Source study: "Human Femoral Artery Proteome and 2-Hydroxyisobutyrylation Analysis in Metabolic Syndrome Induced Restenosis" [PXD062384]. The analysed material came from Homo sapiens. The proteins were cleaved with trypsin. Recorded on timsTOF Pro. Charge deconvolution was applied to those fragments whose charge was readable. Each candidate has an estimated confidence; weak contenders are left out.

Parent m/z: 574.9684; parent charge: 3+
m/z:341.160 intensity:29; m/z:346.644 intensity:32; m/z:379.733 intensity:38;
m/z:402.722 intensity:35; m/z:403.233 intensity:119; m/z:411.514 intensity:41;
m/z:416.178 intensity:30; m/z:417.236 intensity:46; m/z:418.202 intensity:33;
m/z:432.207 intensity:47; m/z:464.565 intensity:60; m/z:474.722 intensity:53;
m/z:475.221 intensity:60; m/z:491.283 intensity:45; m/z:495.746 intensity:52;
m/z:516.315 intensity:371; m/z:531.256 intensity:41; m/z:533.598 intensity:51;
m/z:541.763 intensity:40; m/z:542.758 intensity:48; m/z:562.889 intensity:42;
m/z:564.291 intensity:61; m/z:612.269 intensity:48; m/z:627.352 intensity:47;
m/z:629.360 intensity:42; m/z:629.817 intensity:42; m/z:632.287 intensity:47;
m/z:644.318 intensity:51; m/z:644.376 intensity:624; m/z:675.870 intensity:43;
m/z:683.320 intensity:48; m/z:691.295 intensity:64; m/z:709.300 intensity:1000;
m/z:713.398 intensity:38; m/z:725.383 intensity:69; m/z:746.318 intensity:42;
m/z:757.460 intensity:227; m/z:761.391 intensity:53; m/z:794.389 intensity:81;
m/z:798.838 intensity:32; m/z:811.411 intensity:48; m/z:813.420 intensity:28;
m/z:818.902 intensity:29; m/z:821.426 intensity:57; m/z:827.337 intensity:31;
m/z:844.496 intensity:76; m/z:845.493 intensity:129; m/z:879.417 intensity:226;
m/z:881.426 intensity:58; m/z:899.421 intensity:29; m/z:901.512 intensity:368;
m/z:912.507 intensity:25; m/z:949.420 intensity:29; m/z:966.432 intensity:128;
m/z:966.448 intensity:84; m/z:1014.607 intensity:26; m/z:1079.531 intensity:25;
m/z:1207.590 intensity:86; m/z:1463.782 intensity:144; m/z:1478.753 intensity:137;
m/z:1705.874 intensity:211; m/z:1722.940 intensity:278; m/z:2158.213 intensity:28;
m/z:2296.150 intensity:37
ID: RHDEGNLGSLQLEVR
P(correct): 99%
Modified residues: none | Calculated monoisotopic mass: 1721.8809 Da | Precursor error: +1.4 ppm | Share of listed intensity explained: 57%
Annotated peaks:
- y3, 403.23
- y4, 516.32
- y5, 644.38
- y6, 757.46
- y7, 844.50
- y8, 901.51
- y9, 1014.61
- b6, 709.30
- b8, 879.42
- b9, 966.43
- b10, 1079.53
- b11, 1207.59
- y5-NH3, 627.35
- b6-H2O, 691.30
- b6-NH3++, 346.64
- b9-NH3, 949.42
- b9-H2O++, 474.72
- b9-NH3++, 475.22
- b10-H2O++, 531.26